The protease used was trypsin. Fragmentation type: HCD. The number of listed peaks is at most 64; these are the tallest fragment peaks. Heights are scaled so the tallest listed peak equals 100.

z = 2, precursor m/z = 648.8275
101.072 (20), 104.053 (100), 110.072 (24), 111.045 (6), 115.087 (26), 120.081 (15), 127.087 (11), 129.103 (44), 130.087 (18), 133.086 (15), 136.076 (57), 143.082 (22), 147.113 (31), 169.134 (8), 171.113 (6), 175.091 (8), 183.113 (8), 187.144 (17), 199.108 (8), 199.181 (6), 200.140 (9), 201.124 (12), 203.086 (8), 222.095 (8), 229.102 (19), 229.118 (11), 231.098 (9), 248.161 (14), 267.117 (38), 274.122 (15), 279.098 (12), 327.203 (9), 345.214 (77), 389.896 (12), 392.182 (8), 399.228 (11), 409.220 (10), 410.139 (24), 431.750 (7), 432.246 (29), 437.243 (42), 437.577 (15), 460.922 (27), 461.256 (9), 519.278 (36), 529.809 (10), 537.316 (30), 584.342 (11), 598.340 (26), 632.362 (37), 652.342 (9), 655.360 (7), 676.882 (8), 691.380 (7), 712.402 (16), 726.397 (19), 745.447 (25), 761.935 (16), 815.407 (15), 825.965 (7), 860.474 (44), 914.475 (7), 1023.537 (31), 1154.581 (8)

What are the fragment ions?
  147.113 y1
  248.161 y2
  345.214 y3
  432.246 y4
  519.278 y5
  632.362 y6
  745.447 y7
  860.474 y8
  1023.537 y9
  1154.581 y10
  143.082 b2
  274.122 b3
  129.103 y1-H2O
  130.087 y1-NH3
  327.203 y3-H2O
  115.087 a2
  171.113 internal PT-CO
  175.091 internal AM-CO
  183.113 internal IS-H2O
  199.108 internal PT
  201.124 internal IS
  203.086 internal AM
  229.118 internal DI
  279.098 internal YD
  392.182 internal YDI
  410.139 internal MYD
  104.053 M immonium
  136.076 Y immonium

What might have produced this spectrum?
AAMYDIISSPTK
Probability correct: 99%

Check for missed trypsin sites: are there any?
Missed sites: 0.

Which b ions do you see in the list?
b2 and b3.

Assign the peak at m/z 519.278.
Peak m/z 519.278 -> y5: the last 5 residues (SSPTK), charge 1+.

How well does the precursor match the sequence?
The m/z calculates to 648.8288, so the error is -2.1 ppm.